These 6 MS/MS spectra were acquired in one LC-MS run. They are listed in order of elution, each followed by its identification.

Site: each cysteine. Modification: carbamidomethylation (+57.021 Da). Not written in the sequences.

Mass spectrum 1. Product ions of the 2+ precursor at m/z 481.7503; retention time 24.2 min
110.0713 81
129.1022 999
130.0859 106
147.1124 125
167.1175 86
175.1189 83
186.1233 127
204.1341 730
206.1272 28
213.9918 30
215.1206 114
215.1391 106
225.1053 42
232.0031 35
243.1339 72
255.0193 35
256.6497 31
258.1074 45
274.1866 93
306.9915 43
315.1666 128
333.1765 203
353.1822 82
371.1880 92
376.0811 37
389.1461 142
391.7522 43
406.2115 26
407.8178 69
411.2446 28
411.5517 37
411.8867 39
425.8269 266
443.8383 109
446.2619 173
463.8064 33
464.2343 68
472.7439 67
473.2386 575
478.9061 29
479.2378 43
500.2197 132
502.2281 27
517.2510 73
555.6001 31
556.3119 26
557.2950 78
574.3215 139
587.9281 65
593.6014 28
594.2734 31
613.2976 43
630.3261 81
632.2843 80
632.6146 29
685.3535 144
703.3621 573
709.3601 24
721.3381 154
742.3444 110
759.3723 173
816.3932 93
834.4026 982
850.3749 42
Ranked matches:
1) KMEQLEGK (99%)
Mods: none
Identified fragments: 147.1124 [y1], 204.1341 [y2], 333.1765 [y3], 446.2619 [y4], 574.3215 [y5], 703.3621 [y6], 834.4026 [y7], 517.2510 [b4], 630.3261 [b5], 759.3723 [b6], 816.3932 [b7], 129.1022 [y1-H2O], 130.0859 [y1-NH3], 186.1233 [y2-H2O], 315.1666 [y3-H2O], 215.1206 [y4-NH3++], 556.3119 [y5-H2O], 557.2950 [y5-NH3], 685.3535 [y6-H2O], 500.2197 [b4-NH3], 613.2976 [b5-NH3], 742.3444 [b6-NH3], 371.1880 [b6-H2O++], 472.7439 [parent-H2O++], 473.2386 [parent-NH3++], 215.1391 [int(LE-CO)], 243.1339 [int(LE)], 258.1074 [int(EQ)], 389.1461 [int(MEQ)]

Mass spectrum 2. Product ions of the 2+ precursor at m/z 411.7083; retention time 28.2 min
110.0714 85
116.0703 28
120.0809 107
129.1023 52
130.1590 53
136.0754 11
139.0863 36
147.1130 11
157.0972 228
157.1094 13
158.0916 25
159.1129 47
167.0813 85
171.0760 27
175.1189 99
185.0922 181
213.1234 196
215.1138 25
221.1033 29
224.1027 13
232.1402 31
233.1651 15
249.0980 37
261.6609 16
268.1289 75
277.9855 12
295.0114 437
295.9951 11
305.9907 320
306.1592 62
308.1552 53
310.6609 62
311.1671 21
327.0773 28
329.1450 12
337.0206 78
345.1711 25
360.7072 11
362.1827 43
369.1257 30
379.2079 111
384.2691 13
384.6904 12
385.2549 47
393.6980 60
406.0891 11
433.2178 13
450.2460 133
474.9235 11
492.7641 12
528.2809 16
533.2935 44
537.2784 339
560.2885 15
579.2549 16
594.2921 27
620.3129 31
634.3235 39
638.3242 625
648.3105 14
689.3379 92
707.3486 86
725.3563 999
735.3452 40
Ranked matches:
1) PSTSAFGR (99%)
Mods: none
Identified fragments: 175.1189 [y1], 232.1402 [y2], 379.2079 [y3], 450.2460 [y4], 537.2784 [y5], 638.3242 [y6], 725.3563 [y7], 185.0922 [b2], 157.1094 [y1-H2O], 158.0916 [y1-NH3], 215.1138 [y2-NH3], 362.1827 [y3-NH3], 433.2178 [y4-NH3], 620.3129 [y6-H2O], 310.6609 [y6-H2O++], 707.3486 [y7-H2O], 167.0813 [b2-H2O], 268.1289 [b3-H2O], 157.0972 [a2], 120.0809 [F immonium]

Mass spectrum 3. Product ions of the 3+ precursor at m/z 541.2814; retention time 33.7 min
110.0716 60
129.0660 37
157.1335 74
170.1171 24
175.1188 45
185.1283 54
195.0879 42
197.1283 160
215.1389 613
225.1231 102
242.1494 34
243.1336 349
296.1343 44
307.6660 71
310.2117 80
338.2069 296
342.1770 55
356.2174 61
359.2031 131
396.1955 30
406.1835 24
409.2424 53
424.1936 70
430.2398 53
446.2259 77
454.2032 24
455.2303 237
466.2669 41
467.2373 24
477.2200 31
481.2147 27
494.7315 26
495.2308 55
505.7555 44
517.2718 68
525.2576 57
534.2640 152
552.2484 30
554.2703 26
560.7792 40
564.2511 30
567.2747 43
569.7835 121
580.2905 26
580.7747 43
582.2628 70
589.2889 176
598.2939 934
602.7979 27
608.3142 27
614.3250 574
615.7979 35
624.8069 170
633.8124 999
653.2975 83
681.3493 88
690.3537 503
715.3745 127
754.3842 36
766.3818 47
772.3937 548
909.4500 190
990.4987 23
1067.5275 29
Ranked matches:
1) Q[Deamidated]LLAGAGTHGTPSAPSR (99%)
Mods: deamidation on Q1
Identified fragments: 175.1188 [y1], 359.2031 [y3], 430.2398 [y4], 517.2718 [y5], 614.3250 [y6], 307.6660 [y6++], 715.3745 [y7], 772.3937 [y8], 909.4500 [y9], 455.2303 [y9++], 505.7555 [y10++], 1067.5275 [y11], 534.2640 [y11++], 569.7835 [y12++], 598.2939 [y13++], 633.8124 [y14++], 690.3537 [y15++], 243.1336 [b2], 356.2174 [b3], 342.1770 [y3-NH3], 754.3842 [y8-H2O], 446.2259 [y9-H2O++], 525.2576 [y11-H2O++], 560.7792 [y12-H2O++], 589.2889 [y13-H2O++], 624.8069 [y14-H2O++], 681.3493 [y15-H2O++], 225.1231 [b2-H2O], 338.2069 [b3-H2O], 409.2424 [b4-H2O], 466.2669 [b5-H2O], 990.4987 [b11-H2O], 215.1389 [a2], 129.0660 [int(AG)], 157.1335 [int(LA-CO)], 185.1283 [int(LA)], 195.0879 [int(HG)], 242.1494 [int(LAG)], 296.1343 [int(GTH)], 110.0716 [H immonium]

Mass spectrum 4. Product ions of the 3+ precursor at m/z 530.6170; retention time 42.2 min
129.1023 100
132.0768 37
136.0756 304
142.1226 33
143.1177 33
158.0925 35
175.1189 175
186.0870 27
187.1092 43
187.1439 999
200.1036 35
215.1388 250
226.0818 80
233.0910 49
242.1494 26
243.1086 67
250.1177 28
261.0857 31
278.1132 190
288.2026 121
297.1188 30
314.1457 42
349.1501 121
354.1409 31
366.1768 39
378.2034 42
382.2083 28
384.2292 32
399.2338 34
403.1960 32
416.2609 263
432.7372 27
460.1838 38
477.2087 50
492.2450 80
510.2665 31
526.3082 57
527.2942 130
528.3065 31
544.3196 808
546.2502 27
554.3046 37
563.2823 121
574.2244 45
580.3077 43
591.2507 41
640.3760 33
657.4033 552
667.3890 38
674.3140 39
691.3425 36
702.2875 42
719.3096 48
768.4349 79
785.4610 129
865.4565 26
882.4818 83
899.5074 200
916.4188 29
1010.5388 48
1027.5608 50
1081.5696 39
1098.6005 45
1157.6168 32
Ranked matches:
1) TIYNAQNQLQQLR (99%)
Mods: none
Identified fragments: 175.1189 [y1], 288.2026 [y2], 416.2609 [y3], 544.3196 [y4], 657.4033 [y5], 785.4610 [y6], 899.5074 [y7], 1027.5608 [y8], 1098.6005 [y9], 215.1388 [b2], 378.2034 [b3], 492.2450 [b4], 563.2823 [b5], 691.3425 [b6], 158.0925 [y1-NH3], 399.2338 [y3-NH3], 526.3082 [y4-H2O], 527.2942 [y4-NH3], 640.3760 [y5-NH3], 768.4349 [y6-NH3], 882.4818 [y7-NH3], 1010.5388 [y8-NH3], 1081.5696 [y9-NH3], 546.2502 [b5-NH3], 674.3140 [b6-NH3], 916.4188 [b8-NH3], 187.1439 [a2], 186.0870 [int(NA)], 200.1036 [int(AQ)], 242.1494 [int(QL)], 243.1086 [int(QN)], 250.1177 [int(YN-CO)], 278.1132 [int(YN)], 314.1457 [int(NAQ)], 349.1501 [int(YNA)], 477.2087 [int(YNAQ)], 136.0756 [Y immonium]

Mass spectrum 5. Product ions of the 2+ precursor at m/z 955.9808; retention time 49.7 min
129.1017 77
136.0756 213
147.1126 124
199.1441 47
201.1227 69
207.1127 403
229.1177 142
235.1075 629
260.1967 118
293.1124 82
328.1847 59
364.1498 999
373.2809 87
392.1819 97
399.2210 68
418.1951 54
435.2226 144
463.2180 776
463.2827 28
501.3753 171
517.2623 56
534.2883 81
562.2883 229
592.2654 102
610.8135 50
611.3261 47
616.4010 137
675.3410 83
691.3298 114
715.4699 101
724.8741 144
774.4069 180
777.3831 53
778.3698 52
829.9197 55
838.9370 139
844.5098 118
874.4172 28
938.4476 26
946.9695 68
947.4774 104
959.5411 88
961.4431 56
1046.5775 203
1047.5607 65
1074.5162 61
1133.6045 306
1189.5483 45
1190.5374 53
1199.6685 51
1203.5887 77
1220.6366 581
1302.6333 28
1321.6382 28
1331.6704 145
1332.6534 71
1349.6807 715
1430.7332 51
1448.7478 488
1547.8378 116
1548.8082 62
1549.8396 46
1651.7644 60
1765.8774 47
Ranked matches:
1) AYEVVESSSDEVDKLLK (99%)
Mods: none
Identified fragments: 147.1126 [y1], 260.1967 [y2], 373.2809 [y3], 501.3753 [y4], 616.4010 [y5], 715.4699 [y6], 844.5098 [y7], 959.5411 [y8], 1046.5775 [y9], 1133.6045 [y10], 1220.6366 [y11], 1349.6807 [y12], 675.3410 [y12++], 1448.7478 [y13], 724.8741 [y13++], 774.4069 [y14++], 838.9370 [y15++], 235.1075 [b2], 364.1498 [b3], 463.2180 [b4], 562.2883 [b5], 691.3298 [b6], 778.3698 [b7], 1651.7644 [b15], 129.1017 [y1-H2O], 1331.6704 [y12-H2O], 1332.6534 [y12-NH3], 1430.7332 [y13-H2O], 829.9197 [y15-H2O++], 874.4172 [b16-NH3++], 207.1127 [a2], 435.2226 [a4], 534.2883 [a5], 946.9695 [parent-H2O++], 947.4774 [parent-NH3++], 199.1441 [int(VV)], 201.1227 [int(EV-CO)], 229.1177 [int(EV)], 293.1124 [int(YE)], 328.1847 [int(EVV)], 392.1819 [int(YEV)], 136.0756 [Y immonium]

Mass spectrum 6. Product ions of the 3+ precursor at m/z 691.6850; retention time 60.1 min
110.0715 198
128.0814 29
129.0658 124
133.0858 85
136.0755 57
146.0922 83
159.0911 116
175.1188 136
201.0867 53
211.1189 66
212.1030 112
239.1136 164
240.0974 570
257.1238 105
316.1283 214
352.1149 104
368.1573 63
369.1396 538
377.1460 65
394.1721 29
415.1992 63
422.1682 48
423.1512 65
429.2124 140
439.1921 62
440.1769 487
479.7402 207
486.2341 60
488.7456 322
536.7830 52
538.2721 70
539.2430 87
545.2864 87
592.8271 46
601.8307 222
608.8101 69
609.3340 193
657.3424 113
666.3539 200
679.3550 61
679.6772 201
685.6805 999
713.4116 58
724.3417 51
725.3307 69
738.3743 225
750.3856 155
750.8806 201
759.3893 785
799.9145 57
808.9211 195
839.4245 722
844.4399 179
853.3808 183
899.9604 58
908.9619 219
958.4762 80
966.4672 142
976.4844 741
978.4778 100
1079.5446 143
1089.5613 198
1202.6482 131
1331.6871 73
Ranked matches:
1) QQEAVWELLHTEASYIR (99%)
Mods: none
Identified fragments: 175.1188 [y1], 609.3340 [y5], 738.3743 [y6], 839.4245 [y7], 976.4844 [y8], 488.7456 [y8++], 1089.5613 [y9], 545.2864 [y9++], 1202.6482 [y10], 601.8307 [y10++], 1331.6871 [y11], 666.3539 [y11++], 759.3893 [y12++], 808.9211 [y13++], 844.4399 [y14++], 908.9619 [y15++], 257.1238 [b2], 958.4762 [y8-H2O], 479.7402 [y8-H2O++], 592.8271 [y10-H2O++], 657.3424 [y11-H2O++], 750.3856 [y12-H2O++], 750.8806 [y12-NH3++], 799.9145 [y13-H2O++], 899.9604 [y15-H2O++], 239.1136 [b2-H2O], 240.0974 [b2-NH3], 368.1573 [b3-H2O], 369.1396 [b3-NH3], 439.1921 [b4-H2O], 440.1769 [b4-NH3], 539.2430 [b5-NH3], 724.3417 [b6-H2O], 725.3307 [b6-NH3], 853.3808 [b7-H2O], 966.4672 [b8-H2O], 1079.5446 [b9-H2O], 608.8101 [b10-H2O++], 685.6805 [parent-H2O+++], 201.0867 [int(EA)], 316.1283 [int(WE)], 415.1992 [int(VWE)], 429.2124 [int(WEL)], 486.2341 [int(EAVW)], 110.0715 [H immonium], 136.0755 [Y immonium], 159.0911 [W immonium]

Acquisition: The analysed material came from Homo sapiens. Fragmentation method: HCD.